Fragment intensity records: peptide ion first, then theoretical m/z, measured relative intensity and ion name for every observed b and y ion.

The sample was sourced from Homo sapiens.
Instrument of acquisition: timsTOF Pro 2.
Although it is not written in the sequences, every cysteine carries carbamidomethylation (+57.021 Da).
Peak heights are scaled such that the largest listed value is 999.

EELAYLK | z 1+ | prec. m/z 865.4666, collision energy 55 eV
372.177;570 (b3)
423.260;999 (y3)
443.214;396 (b4)
494.297;353 (y4)
606.277;456 (b5)
607.381;125 (y5)
719.361;255 (b6)
736.424;320 (y6)

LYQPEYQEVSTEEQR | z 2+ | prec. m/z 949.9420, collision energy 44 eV
405.213;336 (b3)
432.220;376 (y3)
561.263;999 (y4)
631.309;519 (b5)
662.310;257 (y5)
749.342;524 (y6)
794.372;321 (b6)
848.411;287 (y7)
922.430;114 (b7)
977.453;559 (y8)
1051.473;321 (b8)
1105.512;188 (y9)
1150.542;228 (b9)
1268.575;109 (y10)
1494.671;905 (y12)

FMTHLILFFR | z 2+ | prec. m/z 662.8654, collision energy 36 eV
279.116;257 (b2)
322.187;208 (y2)
469.256;324 (y3)
517.223;250 (b4)
582.340;703 (y4)
630.307;457 (b5)
695.424;721 (y5)
743.391;520 (b6)
808.508;999 (y6)
856.475;345 (b7)
945.567;236 (y7)
1003.543;218 (b8)
1046.615;345 (y8)
1177.655;190 (y9)

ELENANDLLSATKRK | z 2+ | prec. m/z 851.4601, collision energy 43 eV
532.357;516 (y4)
671.299;999 (b6)
690.426;591 (y6)
786.326;526 (b7)
803.510;97 (y7)
916.594;440 (y8)
1031.621;784 (y9)
1145.664;677 (y10)
1216.701;129 (y11)
1459.786;580 (y13)

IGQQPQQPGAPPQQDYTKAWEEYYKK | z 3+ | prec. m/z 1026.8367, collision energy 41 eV
427.230;873 (b4)
652.341;999 (b6)
780.400;253 (b7)
1005.511;586 (b10)
1037.500;678 (y16 2+)
1150.055;804 (y19 2+)
1326.640;299 (y22 2+)
1327.675;873 (b13)

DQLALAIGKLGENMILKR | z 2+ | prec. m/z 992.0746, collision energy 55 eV
357.177;522 (b3)
428.214;999 (b4)
541.298;574 (b5)
612.335;544 (b6)
725.419;581 (b7)
1201.708;328 (y10)
1258.730;581 (y11)
1371.814;253 (y12)
1442.851;477 (y13)

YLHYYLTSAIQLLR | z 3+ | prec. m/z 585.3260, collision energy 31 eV
401.287;502 (y3)
414.214;243 (b3)
529.346;999 (y4)
577.277;326 (b4)
642.430;274 (y5)
713.467;264 (y6)
740.340;316 (b5)
800.499;787 (y7)
853.424;357 (b6)
901.547;528 (y8)
954.472;321 (b7)
1041.504;47 (b8)
1112.541;248 (b9)